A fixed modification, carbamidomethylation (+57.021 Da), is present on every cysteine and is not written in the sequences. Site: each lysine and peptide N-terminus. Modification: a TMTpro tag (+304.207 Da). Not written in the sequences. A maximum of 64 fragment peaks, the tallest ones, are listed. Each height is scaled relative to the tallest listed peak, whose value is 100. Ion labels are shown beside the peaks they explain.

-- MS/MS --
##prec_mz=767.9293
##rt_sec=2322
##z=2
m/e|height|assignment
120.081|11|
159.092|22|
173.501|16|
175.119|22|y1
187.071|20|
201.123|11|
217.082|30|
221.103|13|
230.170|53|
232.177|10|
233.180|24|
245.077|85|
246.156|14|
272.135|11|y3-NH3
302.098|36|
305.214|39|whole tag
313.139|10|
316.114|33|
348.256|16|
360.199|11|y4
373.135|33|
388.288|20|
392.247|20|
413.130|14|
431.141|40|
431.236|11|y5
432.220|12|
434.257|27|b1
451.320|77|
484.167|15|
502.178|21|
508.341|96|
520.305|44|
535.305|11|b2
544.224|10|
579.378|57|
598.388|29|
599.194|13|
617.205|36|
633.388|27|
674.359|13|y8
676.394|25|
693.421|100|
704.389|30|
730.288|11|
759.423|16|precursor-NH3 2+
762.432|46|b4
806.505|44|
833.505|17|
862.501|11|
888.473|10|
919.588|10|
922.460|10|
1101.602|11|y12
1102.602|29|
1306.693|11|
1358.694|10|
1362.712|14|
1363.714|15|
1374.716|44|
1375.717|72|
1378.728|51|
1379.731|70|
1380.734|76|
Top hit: ETLNVGSVAAGGR
Confidence: 0.90
Precursor error: +0.3 ppm
Cleavages seen: 7 of 12
Neutral mass: 1533.844 Da
Order not fixed by the main ion series: L3-N4, G6-V8, A10-G12

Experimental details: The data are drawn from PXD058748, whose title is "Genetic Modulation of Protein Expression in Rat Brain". Biological source: Rattus norvegicus. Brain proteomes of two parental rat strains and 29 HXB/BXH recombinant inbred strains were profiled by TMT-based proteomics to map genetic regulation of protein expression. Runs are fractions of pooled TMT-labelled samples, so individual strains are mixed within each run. Recorded for this sample: material: whole brain. Proteolytic enzyme: trypsin. Instrument: Orbitrap Fusion; fragmentation: HCD.